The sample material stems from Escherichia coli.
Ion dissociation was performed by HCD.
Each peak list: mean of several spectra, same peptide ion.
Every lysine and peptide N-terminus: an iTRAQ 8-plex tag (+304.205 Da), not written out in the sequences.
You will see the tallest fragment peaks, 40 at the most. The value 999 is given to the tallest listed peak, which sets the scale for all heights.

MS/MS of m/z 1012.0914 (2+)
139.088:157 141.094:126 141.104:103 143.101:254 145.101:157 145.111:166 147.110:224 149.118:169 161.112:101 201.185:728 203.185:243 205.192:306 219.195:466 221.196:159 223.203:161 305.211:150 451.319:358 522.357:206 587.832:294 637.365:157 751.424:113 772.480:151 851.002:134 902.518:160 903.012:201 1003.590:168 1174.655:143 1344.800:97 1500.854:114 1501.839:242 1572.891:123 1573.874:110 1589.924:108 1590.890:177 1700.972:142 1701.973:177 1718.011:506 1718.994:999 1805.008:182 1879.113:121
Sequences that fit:
- RIQNAGTEVVEAK - probable
Modified residues: only the fixed ones | Bond coverage: 4 of 12 | Species: Escherichia coli
Interpreted peaks: 451.319 is y1; 522.357 is y2; 1174.655 is b8; 587.832 is b8++; 637.365 is b9++; 1501.839 is b11; 751.424 is b11++; 1572.891 is b12; 1003.590 is p-NH3++; 305.211 is whole tag; 1573.874 is b12 iso1